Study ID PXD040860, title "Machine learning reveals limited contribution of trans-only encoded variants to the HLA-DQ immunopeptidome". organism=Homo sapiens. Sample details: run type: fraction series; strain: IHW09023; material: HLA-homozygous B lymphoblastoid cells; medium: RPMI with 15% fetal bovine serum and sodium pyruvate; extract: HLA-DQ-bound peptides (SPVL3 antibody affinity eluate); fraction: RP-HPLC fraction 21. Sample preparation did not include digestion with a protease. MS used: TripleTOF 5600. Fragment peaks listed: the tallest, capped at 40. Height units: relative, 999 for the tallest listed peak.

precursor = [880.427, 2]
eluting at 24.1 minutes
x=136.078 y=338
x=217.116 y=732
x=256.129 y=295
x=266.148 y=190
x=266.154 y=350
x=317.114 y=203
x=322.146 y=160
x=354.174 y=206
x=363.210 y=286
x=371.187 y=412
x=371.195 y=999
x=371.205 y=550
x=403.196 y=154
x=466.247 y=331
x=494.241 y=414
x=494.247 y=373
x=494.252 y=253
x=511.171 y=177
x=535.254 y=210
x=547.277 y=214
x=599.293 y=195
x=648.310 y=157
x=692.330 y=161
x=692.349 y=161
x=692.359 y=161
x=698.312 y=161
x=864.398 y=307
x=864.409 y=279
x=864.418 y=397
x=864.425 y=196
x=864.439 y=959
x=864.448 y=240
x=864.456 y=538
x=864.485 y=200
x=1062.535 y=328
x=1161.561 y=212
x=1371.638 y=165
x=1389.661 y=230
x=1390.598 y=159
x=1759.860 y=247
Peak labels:
y4 371.20
y2 217.12
internal-PPAPM 494.25
Y immonium 136.08
y11 1062.54
y3-H2O 256.13
b13 1389.66
b11 1161.56
b5 535.25
b4-H2O 354.17
y9 864.43
y6 599.29
b13-H2O 1371.64
b6 698.31
Proposed peptides:
  AVNSYYPTPPAPMPGPT (confidence 90%)
Modifications: none
Molecular formula: C81H118N18O24S
Backbone bonds with an ion: 6 of 16
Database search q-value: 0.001
Protein: Lipopolysaccharide-induced tumor necrosis factor-alpha factor (LITAF, Q99732)
Residues: 28-44
Taxon: Homo sapiens
Neutral mass: 1758.839 Da
Order not fixed by the main ion series: A1-Y5, P7-T8, P9-A11, P12-M13, P14-G15, P16-T17